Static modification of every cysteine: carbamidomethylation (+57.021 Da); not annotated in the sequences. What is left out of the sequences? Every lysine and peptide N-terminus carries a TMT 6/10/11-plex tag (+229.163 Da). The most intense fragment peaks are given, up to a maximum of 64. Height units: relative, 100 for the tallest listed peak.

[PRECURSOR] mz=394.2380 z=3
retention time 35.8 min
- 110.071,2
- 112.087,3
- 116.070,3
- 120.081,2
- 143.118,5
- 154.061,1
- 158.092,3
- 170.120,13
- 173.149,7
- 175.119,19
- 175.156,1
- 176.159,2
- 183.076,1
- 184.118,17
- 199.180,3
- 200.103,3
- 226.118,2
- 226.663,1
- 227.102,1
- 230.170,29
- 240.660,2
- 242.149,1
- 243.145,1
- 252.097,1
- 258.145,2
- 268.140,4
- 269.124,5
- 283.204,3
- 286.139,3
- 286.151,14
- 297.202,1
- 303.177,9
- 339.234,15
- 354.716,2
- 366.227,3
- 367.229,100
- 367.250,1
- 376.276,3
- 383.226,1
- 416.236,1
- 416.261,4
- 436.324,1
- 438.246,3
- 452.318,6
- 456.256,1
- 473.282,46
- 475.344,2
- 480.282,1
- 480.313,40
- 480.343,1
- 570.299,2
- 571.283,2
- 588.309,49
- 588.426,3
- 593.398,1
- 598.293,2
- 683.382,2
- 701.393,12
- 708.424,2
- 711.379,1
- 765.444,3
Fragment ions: imm. H at 110.071, imm. R-NH3 at 112.087, y1-NH3 at 158.092, y1 at 175.119, b1²⁺ at 184.118, intact tag at 230.170, b2²⁺ at 240.660, IQ internal at 242.149, LDG internal at 286.139, y2-NH3 at 286.151, b3²⁺ at 297.202, y2 at 303.177, a1 at 339.234, b4²⁺ at 354.716, b1 at 367.229, b5²⁺ at 383.226, y3 at 416.261, a2 at 452.318, y4-NH3 at 456.256, y4 at 473.282, b2 at 480.313, y5-H2O at 570.299, y5-NH3 at 571.283, y5 at 588.309, b3 at 593.398, y6-H2O at 683.382, y6 at 701.393, b4 at 708.424, b5 at 765.444
ID: HLLDGIQR, 99%
Elemental formula: C49[13C]4H90N15[15N]O14
Calculated monoisotopic mass: 1179.6927 Da
Explained intensity: 82%
Cleavages seen: 7 of 7
Protein match: Cysteine sulfinic acid decarboxylase (Csad, Q9DBE0)
Protein positions: 288-295
Species: Mus musculus
Order not shown by the fragments: none

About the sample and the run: Sample from Mus musculus. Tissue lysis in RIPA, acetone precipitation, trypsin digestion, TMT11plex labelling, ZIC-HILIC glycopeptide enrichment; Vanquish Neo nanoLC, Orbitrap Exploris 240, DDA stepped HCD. Recorded for this sample: strain: C57BL/6N; sex: male and female mixed in TMT set. The peptides come from proteins digested with trypsin. Acquired on Orbitrap Exploris 240 with HCD.